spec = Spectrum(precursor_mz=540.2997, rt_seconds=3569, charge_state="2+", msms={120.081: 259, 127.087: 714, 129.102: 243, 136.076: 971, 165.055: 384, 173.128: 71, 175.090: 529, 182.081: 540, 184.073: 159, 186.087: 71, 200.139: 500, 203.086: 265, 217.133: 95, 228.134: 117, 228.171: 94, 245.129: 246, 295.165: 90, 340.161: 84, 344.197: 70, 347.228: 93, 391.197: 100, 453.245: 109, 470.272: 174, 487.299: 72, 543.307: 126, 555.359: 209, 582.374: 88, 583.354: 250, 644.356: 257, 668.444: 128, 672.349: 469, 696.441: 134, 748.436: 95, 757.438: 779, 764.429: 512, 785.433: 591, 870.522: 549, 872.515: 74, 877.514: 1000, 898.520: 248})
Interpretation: AMIARELLY - high
Modified residues: none | Monoisotopic mass: 1078.5845 Da | Precursor error: +0.3 ppm | Bonds covered: 6 of 8 | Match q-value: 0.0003 | Protein match: Double-stranded RNA-binding protein Staufen homolog 1 (STAU1, O95793) | Residues: 453-461
What each peak is: 136.076 is immonium Y | 175.090 is a2 | 182.081 is y1 | 203.086 is b2 | 295.165 is y2 | 470.272 is int IARE | 543.307 is b5 | 644.356 is a6 | 672.349 is b6 | 757.438 is a7 | 764.429 is y6 | 785.433 is b7 | 870.522 is a8 | 877.514 is y7 | 898.520 is b8

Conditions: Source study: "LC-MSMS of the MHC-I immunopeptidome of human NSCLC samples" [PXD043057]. Organism(s): Homo sapiens. The sample: material: lung tumor tissue; clinical group: non-small cell lung carcinoma; extract: MHC class I immunoprecipitation (W6/32), eluted peptides. Keep in mind that nobody digested this sample with a protease before measuring it. Spectra from orbitrap.